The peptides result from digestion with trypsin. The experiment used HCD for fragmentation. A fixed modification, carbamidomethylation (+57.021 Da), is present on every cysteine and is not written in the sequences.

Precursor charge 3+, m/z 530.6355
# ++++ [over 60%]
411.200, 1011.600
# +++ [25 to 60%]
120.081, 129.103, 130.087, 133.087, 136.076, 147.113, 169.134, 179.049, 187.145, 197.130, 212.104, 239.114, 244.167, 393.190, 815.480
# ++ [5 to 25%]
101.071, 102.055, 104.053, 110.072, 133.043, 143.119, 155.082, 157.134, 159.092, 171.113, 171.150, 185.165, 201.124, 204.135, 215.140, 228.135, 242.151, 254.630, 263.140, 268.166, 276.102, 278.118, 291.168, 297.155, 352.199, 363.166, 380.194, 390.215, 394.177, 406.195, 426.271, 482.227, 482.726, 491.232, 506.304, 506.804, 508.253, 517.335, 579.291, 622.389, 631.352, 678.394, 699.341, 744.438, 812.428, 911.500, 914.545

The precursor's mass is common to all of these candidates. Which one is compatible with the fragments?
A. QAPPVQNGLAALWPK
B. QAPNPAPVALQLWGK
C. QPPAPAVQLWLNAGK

B. The matched b and y ions number 3 for A, 13 for B and 2 for C.

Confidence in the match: 0.99
Fragment ions: [(101.07, "a1+"), (129.10, "y1-H2O+"), (130.09, "y1-NH3+"), (147.11, "y1+"), (159.09, "Imm-W"), (204.14, "y2+"), (268.17, "internal APV"), (297.16, "b3+"), (380.19, "internal APNP"), (390.22, "y3+"), (393.19, "b4-H2O+"), (394.18, "b4-NH3+"), (411.20, "b4+"), (426.27, "internal ALQL"), (491.23, "b5-NH3+"), (506.30, "y9++"), (506.80, "y9++ isotope"), (508.25, "b5+"), (579.29, "b6+"), (631.35, "y5+"), (744.44, "y6+"), (815.48, "y7+"), (914.55, "y8+"), (1011.60, "y9+")]